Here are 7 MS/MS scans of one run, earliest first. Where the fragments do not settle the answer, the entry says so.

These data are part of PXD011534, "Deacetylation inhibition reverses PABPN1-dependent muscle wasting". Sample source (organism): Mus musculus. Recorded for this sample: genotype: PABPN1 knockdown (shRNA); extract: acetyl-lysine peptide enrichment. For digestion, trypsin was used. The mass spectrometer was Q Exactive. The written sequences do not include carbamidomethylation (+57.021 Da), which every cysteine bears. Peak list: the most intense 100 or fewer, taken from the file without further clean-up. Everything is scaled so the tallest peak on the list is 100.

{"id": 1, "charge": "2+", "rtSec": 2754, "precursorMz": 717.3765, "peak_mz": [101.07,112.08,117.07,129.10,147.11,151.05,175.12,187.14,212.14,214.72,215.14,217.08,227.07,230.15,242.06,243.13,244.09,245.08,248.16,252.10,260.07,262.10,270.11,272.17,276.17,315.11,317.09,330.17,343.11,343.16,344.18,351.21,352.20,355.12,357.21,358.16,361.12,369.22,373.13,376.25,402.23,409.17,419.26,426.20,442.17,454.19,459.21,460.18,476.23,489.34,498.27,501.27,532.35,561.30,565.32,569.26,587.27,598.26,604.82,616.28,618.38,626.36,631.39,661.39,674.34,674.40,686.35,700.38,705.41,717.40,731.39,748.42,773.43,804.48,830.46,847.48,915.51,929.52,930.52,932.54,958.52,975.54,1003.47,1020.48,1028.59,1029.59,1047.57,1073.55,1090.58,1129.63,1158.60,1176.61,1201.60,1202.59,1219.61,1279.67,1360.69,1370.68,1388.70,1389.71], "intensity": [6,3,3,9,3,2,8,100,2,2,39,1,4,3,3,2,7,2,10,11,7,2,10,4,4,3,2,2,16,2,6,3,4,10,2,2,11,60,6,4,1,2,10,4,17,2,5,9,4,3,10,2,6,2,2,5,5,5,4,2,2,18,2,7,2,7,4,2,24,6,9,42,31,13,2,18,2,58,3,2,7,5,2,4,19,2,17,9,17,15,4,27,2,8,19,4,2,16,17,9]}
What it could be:
#1 TLEDQVSELK(+43.01)TK [0.90]
Precursor mass error: -1.7 ppm | Organism: Mus musculus | Measured neutral mass: 1432.738 Da | Residues whose order the peaks leave open: T1-L2
Identified fragments: 147.11 = y1, 248.16 = y2, 419.26 = y3, 532.35 = y4, 661.39 = y5, 748.42 = y6, 847.48 = y7, 975.54 = y8, 1090.58 = y9, 1219.61 = y10, 215.14 = b2, 344.18 = b3, 459.21 = b4, 587.27 = b5, 129.10 = y1-H2O, 230.15 = y2-H2O, 402.23 = y3-NH3, 731.39 = y6-NH3, 830.46 = y7-NH3, 958.52 = y8-NH3, 1073.55 = y9-NH3, 1201.60 = y10-H2O, 1202.59 = y10-NH3, 569.26 = b5-H2O, 187.14 = a2, 330.17 = internal SEL, 343.16 = internal DQV, 355.12 = internal EDQ-H2O, 358.16 = internal LED, 373.13 = internal EDQ, 501.27 = internal SELK(+43.01), 101.07 = Imm-Q

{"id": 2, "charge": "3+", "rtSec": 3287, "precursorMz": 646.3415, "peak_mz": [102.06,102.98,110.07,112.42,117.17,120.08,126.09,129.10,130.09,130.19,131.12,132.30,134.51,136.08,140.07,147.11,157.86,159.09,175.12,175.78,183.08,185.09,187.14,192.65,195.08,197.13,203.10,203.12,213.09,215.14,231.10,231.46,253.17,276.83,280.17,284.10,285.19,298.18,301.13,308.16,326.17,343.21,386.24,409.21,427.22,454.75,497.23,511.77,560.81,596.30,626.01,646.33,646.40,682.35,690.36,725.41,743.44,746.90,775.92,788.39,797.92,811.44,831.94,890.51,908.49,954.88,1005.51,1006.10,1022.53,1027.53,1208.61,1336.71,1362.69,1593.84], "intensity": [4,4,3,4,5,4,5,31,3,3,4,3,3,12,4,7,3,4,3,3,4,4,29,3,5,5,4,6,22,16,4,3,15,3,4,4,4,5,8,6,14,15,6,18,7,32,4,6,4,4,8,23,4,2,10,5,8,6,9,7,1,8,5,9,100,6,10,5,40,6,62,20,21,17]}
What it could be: none found
Measured neutral mass: 1936.003 Da

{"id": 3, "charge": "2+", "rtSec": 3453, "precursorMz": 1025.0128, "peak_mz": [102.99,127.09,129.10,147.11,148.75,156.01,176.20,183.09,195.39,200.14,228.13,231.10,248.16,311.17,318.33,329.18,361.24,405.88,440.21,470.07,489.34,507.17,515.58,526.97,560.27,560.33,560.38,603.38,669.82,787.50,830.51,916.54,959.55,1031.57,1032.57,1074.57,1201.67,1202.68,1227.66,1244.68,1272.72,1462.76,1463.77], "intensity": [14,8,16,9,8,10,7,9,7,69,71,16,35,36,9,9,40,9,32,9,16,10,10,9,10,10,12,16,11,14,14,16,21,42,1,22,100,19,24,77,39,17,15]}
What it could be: no reliable match
Measured neutral mass: 2048.011 Da

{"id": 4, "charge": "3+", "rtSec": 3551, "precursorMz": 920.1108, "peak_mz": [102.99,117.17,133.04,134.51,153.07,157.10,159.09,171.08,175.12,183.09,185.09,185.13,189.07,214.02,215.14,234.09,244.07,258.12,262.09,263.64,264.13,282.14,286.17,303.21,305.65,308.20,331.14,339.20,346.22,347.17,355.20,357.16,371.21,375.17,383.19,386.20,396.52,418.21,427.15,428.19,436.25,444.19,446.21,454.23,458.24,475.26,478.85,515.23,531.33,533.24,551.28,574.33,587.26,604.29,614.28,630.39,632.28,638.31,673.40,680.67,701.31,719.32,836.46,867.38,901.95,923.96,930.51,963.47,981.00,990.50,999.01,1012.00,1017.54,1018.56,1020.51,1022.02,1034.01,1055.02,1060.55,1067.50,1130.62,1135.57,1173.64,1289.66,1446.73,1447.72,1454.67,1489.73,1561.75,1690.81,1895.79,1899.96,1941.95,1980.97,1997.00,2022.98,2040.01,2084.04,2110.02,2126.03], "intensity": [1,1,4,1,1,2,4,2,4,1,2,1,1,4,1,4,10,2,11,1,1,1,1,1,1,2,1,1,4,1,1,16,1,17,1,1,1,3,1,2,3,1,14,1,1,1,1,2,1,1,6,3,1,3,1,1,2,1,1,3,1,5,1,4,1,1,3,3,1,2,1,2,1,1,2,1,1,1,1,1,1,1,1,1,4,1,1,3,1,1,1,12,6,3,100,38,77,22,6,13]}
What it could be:
#1 CTLAWSPPLQDGGSDISHYVVEK(+43.01)R [0.85]
Precursor mass error: -2.7 ppm | Organism: Mus musculus | Measured neutral mass: 2757.311 Da | Residues whose order the peaks leave open: C1-T2, P7-D11, G12-D15, S17-H18
Identified fragments: 175.12 = y1, 346.22 = y2, 475.26 = y3, 574.33 = y4, 673.40 = y5, 836.46 = y6, 1060.55 = y8, 1173.64 = y9, 1489.73 = y13, 2040.01 = y18, 1020.51 = y18²⁺, 262.09 = b2, 375.17 = b3, 446.21 = b4, 632.28 = b5, 719.32 = b6, 458.24 = y3-NH3, 963.47 = y17-NH3²⁺, 2022.98 = y18-NH3, 1012.00 = y18-NH3²⁺, 2110.02 = y19-NH3, 1055.02 = y19-H2O²⁺, 244.07 = b2-H2O, 357.16 = b3-H2O, 428.19 = b4-H2O, 614.28 = b5-H2O, 701.31 = b6-H2O, 133.04 = a1, 234.09 = a2, 347.17 = a3, 418.21 = a4, 604.29 = a5, 157.10 = internal SP-CO, 185.09 = internal SP, 185.13 = internal LA, 215.14 = internal TL, 258.12 = internal AW, 264.13 = internal SPP-H2O, 282.14 = internal SPP, 286.17 = internal TLA, 308.20 = internal PPL, 339.20 = internal PLQ, 371.21 = internal LAW, 436.25 = internal PPLQ, 454.23 = internal PLQD, 551.28 = internal PPLQD, 159.09 = Imm-W

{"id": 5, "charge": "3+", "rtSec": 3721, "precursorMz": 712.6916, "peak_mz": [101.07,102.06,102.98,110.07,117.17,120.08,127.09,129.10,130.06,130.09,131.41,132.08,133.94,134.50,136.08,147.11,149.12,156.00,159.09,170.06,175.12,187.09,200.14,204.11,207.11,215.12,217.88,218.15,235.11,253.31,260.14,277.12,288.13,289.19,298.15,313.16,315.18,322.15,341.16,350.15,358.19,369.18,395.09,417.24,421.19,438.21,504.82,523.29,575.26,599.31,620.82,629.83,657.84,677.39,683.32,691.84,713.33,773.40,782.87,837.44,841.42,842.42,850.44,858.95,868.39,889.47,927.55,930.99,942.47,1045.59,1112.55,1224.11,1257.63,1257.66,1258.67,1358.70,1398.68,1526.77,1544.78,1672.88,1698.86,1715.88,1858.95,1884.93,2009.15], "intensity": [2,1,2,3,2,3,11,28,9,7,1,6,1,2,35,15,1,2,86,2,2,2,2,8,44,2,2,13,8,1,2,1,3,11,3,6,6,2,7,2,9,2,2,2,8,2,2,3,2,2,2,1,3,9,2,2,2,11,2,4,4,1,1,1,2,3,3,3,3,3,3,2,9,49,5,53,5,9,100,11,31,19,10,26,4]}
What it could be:
#1 AYWK(+42.01)WTPDRPDFIQAAK picked at isotope +1 [0.99]
Organism: Mus musculus | Measured neutral mass: 2135.053 Da (M+1 peak) | Residues whose order the peaks leave open: A1-Y2, P7-D8, R9-D11, F12-I13
Identified fragments: 147.11 = y1, 218.15 = y2, 289.19 = y3, 417.24 = y4, 677.39 = y6, 523.29 = y9²⁺, 1257.66 = y11, 1358.70 = y12, 1544.78 = y13, 235.11 = b2, 421.19 = b3, 129.10 = y1-H2O, 130.09 = y1-NH3, 200.14 = y2-H2O, 620.82 = y11-NH3²⁺, 1526.77 = y13-H2O, 942.47 = y15-NH3²⁺, 207.11 = a2, 260.14 = internal WT-CO, 288.13 = internal WT, 322.15 = internal YW-CO, 350.15 = internal YW, 369.18 = internal PDR, 101.07 = Imm-Q, 120.08 = Imm-F, 136.08 = Imm-Y, 159.09 = Imm-W, 1258.67 = y11 13C

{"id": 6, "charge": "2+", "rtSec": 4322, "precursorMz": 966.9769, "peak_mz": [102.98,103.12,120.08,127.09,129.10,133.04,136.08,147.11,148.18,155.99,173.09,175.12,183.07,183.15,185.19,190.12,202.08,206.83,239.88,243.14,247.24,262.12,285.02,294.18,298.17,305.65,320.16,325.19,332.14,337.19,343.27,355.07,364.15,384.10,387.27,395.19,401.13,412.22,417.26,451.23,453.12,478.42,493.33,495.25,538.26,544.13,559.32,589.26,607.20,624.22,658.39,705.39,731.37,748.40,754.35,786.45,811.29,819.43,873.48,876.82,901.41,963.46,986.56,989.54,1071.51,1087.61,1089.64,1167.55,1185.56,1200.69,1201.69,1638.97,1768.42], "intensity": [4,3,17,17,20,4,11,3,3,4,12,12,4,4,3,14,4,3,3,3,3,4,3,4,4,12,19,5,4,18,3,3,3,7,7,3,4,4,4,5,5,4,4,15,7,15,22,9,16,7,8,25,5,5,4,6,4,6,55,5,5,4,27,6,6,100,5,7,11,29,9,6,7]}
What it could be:
#1 EAYK(+42.01)DFFGINPISNFK picked at isotope +1 [0.55]
#2 EAYKDFFGINPISNFK(+42.01) picked at isotope +1 [0.25]
The doubt is over which residue is modified.
Measured neutral mass: 1931.939 Da (M+1 peak)
Identified fragments, assuming the first: 147.11 = y1, 294.18 = y2, 495.25 = y4, 705.39 = y6, 819.43 = y7, 989.54 = y9, 364.15 = b3, 129.10 = y1-H2O, 173.09 = a2, 120.08 = Imm-F, 136.08 = Imm-Y

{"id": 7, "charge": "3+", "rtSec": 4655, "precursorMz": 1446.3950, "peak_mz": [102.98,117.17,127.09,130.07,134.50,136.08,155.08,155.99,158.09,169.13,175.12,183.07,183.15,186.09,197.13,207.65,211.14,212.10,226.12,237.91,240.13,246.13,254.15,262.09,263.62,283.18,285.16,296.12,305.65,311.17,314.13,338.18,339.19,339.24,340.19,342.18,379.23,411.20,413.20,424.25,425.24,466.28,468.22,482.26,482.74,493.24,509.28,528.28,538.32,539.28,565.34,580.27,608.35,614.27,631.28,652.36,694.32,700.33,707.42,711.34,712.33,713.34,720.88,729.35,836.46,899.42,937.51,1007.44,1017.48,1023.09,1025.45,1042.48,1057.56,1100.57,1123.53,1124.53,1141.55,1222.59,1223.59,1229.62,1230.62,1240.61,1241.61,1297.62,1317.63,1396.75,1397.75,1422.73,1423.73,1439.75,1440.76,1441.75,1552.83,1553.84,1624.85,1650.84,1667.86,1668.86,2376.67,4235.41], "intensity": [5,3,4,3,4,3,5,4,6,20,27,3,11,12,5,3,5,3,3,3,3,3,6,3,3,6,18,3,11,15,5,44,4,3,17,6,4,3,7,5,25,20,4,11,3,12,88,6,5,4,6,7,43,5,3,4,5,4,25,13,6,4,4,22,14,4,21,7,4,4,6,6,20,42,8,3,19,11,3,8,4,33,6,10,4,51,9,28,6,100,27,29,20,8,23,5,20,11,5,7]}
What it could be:
#1 NAVGSVSNPSEVVGPITCIDSYGGPVIDLPLEYTEVVK(+43.01)YR [0.90]
Precursor mass error: +1.3 ppm | Organism: Mus musculus | Measured neutral mass: 4336.163 Da | Residues whose order the peaks leave open: N1-A2, S5-V6, S7-N8, P9-E11, G14-I27, P30-L31
Identified fragments: 175.12 = y1, 338.18 = y2, 509.28 = y3, 608.35 = y4, 707.42 = y5, 836.46 = y6, 937.51 = y7, 1100.57 = y8, 1229.62 = y9, 1439.75 = y11, 1552.83 = y12, 1667.86 = y13, 186.09 = b2, 285.16 = b3, 342.18 = b4, 528.28 = b6, 729.35 = b8, 1042.48 = b11, 1141.55 = b12, 1240.61 = b13, 1422.73 = y11-NH3, 1650.84 = y13-NH3, 411.20 = b5-H2O, 711.34 = b8-H2O, 712.33 = b8-NH3, 1025.45 = b11-NH3, 1123.53 = b12-H2O, 158.09 = a2, 127.09 = internal GP-CO, 155.08 = internal GP, 169.13 = internal PV-CO, 183.15 = internal PI-CO, 197.13 = internal PV, 211.14 = internal PI, 212.10 = internal NP, 254.15 = internal VGP, 262.09 = internal TC, 296.12 = internal PSE-H2O, 311.17 = internal GGPV, 314.13 = internal PSE, 340.19 = internal PLE, 413.20 = internal PSEV, 425.24 = internal PVID, 538.32 = internal PVIDL, 700.33 = internal PITCID, 136.08 = Imm-Y, 339.19 = y2 13C, 1124.53 = b12-H2O 13C, 1230.62 = y9 13C, 1241.61 = b13 13C, 1423.73 = y11-NH3 13C, 1440.76 = y11 13C, 1441.75 = y11 13C2, 1553.84 = y12 13C, 1668.86 = y13 13C